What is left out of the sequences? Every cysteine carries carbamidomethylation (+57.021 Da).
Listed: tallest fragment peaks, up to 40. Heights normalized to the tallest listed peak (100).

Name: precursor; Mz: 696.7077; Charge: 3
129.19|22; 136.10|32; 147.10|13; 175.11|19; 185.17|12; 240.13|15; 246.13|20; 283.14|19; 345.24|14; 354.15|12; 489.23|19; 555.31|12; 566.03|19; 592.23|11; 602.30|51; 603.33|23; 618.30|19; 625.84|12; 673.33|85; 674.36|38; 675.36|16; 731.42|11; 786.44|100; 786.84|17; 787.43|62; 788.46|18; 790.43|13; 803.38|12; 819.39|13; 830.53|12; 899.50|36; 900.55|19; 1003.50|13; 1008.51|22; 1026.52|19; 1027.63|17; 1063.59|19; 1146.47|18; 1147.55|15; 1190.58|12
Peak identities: 786.44 -> y7 | 673.33 -> y6 | 602.30 -> y5 | 674.36 -> y6+i | 899.50 -> y8 | 136.10 -> imm. Y | 603.33 -> y5+i | 1008.51 -> b10-H2O | 246.13 -> y2 | 900.55 -> y8+i | 175.11 -> y1 | 1026.52 -> b10 | 489.23 -> y4 | 240.13 -> b2-H2O | 354.15 -> b3-NH3
Likeliest peptide: EQIKPGQASSYIIAINEAR (90%)
Modified residues: none
Formula: C91H150N26O30
Monoisotopic mass: 2087.1011 Da
Cleavages seen: 8 of 18
Source protein: Peptidase C14, caspase catalytic subunit P20 (Tery_2012, Q113R4)
Neutral mass: 2087.101 Da

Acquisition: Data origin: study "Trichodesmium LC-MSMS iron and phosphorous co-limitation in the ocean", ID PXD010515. The sample under study is from Trichodesmium erythraeum IMS101. Digest: trypsin. What were the spectra measured on? Orbitrap Fusion. Low-resolution MS/MS; allow 0.5 m/z on fragment masses.